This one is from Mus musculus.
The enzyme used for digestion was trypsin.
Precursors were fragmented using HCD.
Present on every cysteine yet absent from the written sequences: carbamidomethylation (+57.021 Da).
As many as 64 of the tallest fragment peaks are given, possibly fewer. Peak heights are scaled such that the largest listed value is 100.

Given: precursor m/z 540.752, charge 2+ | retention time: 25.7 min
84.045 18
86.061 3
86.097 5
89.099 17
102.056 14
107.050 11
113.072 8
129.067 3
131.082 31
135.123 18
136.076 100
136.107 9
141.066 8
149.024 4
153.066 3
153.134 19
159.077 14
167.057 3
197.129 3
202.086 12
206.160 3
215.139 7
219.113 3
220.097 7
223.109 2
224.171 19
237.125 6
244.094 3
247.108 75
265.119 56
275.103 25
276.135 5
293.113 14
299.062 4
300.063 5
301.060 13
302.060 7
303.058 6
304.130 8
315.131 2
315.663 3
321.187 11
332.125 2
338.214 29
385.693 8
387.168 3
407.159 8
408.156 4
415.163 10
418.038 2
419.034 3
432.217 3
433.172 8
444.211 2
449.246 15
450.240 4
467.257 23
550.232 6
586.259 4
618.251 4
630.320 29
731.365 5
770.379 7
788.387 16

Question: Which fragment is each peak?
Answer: 153.134 [y1 +K(+6.02)], 224.171 [y2 +A], 338.214 [y3 +N], 467.257 [y4 +E], 630.320 [y5 +Y], 315.663 [y5^2], 731.365 [y6 +T], 788.387 [y7 +G], 293.113 [b2 +EY], 135.123 [y1-H2O], 136.107 [y1-NH3], 206.160 [y2-H2O], 321.187 [y3-NH3], 449.246 [y4-H2O], 770.379 [y7-H2O], 385.693 [y7-H2O^2], 275.103 [b2-H2O], 332.125 [b3-H2O], 433.172 [b4-H2O], 102.056 [a1], 265.119 [a2], 131.082 [GT-CO internal], 141.066 [GT-H2O internal], 159.077 [GT internal], 244.094 [EN internal], 315.131 [ENA internal], 407.159 [YEN internal], 84.045 [immonium E-H2O], 136.076 [immonium Y]

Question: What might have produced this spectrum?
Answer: {"EYGTYENAK(+6.02)": "99%"}